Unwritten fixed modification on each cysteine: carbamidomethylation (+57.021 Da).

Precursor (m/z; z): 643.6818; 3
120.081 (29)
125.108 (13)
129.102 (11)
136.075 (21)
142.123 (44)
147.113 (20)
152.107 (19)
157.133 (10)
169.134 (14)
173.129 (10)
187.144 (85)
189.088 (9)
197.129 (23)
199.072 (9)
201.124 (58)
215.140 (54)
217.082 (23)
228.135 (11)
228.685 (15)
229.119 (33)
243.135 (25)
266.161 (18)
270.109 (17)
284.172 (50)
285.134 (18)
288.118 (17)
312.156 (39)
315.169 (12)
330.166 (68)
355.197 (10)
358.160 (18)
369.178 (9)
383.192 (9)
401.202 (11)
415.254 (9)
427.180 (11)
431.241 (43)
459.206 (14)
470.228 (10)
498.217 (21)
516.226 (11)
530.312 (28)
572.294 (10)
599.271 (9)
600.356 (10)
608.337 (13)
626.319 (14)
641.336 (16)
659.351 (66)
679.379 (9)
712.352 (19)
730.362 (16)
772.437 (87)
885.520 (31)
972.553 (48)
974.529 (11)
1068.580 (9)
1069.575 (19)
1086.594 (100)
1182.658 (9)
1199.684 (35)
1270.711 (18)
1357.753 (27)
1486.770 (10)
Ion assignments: 147.11: y1 | 284.17: y2 | 431.24: y3 | 530.31: y4 | 659.35: y5 | 772.44: y6 | 885.52: y7 | 972.55: y8 | 1086.59: y9 | 1199.68: y10 | 1357.75: y12 | 679.38: y12++ | 215.14: b2 | 330.17: b3 | 572.29: b5 | 730.36: b7 | 129.10: y1-H2O | 266.16: y2-H2O | 641.34: y5-H2O | 1068.58: y9-H2O | 1069.58: y9-NH3 | 1182.66: y10-NH3 | 197.13: b2-H2O | 312.16: b3-H2O | 712.35: b7-H2O | 187.14: a2 | 173.13: internal SL-CO | 189.09: internal TD-CO | 199.07: internal TD-H2O | 201.12: internal SL | 217.08: internal TD | 228.14: internal IN | 229.12: internal DL | 243.14: internal LE | 270.11: internal ESA-H2O | 285.13: internal FH | 288.12: internal ESA | 315.17: internal INS | 358.16: internal DLE | 401.20: internal LESA | 459.21: internal TDLE | 120.08: F immonium
Peptide: LTDLESAINSLIEVFHK
Confidence: confident, 99%
Lower-ranked matches: -
Modifications: none
Calculated monoisotopic mass: 1928.0255 Da
Mass error: -1.0 ppm
Intensity explained: 80%
Bonds covered: 13 of 16
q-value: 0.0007
Protein match: Protein S100 (S100A8, C3S7K5)
Position in protein: 2-18
Measured neutral mass: 1928.024 Da
Residues whose order the peaks leave open: L1-T2, L4-E5, S6-A7

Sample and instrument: Protease for the digest: trypsin. Fragment spectra were generated by HCD and measured on Q Exactive HF.